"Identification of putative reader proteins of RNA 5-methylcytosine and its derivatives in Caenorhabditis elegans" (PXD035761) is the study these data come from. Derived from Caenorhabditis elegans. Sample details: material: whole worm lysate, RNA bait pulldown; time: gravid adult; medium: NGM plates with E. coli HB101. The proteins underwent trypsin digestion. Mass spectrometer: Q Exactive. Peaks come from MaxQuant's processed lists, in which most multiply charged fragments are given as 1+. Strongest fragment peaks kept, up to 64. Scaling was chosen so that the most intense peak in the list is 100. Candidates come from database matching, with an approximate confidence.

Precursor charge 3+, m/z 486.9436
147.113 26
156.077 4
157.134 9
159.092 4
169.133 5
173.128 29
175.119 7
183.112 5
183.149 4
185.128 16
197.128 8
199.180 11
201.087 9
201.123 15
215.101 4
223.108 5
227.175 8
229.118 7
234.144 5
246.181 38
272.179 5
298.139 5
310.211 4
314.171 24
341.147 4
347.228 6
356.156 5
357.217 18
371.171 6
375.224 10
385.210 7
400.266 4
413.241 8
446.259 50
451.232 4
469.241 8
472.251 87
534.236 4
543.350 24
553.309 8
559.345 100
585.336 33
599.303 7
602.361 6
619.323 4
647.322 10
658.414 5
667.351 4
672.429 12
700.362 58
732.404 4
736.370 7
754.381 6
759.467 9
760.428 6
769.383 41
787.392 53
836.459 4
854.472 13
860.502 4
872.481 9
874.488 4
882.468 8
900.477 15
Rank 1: LANSGTDKLIE[Carbamidomethyl]LK, very low
Precursor neutral mass: 1457.809 Da
Annotation: y1 (147.113) | a2 (157.134) | b2 (185.128) | internal-LIE[Carbamidomethyl] (413.241) | y3 (446.259) | y4 (559.345) | y5 (672.429) | b8-H2O (769.383) | b8 (787.392) | a9 (872.481) | b9-H2O (882.468) | b9 (900.477)